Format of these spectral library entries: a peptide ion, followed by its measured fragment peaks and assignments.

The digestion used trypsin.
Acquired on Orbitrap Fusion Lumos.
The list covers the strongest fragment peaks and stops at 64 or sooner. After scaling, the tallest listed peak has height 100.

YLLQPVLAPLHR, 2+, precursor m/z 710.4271
101.071	45	imm(Q)
110.071	8	imm(H)
120.081	25	?
129.065	11	?
129.102	22	?
136.076	56	imm(Y)
154.097	14	?
155.082	41	?
175.119	10	y1
178.189	13	?
182.092	35	?
185.092	10	?
195.076	12	?
200.139	14	?
213.087	33	?
226.118	14	?
228.134	24	?
230.113	16	?
240.097	10	?
241.082	35	?
242.149	8	?
249.160	23	a2
251.102	24	?
258.108	42	?
277.154	26	b2
279.097	20	?
293.110	20	?
297.156	14	?
310.150	30	?
314.171	11	?
341.217	15	?
358.139	7	?
364.148	19	?
379.211	18	?
404.147	16	?
412.256	9	?
423.150	9	?
475.185	12	?
522.310	8	y4
533.190	7	?
585.241	46	?
593.350	10	y5
601.824	17	?
603.851	13	?
604.228	13	?
606.277	8	?
621.256	10	?
641.347	8	?
660.371	24	?
692.865	7	?
693.352	7	?
719.375	7	?
757.419	58	?
902.559	100	y8
1012.592	32	?
1028.475	49	?
1030.613	8	y9
1109.638	16	?
1109.653	20	?
1110.622	9	?
1182.646	22	?
1281.698	7	?
1401.736	89	?
1419.767	9	?
How sure: confident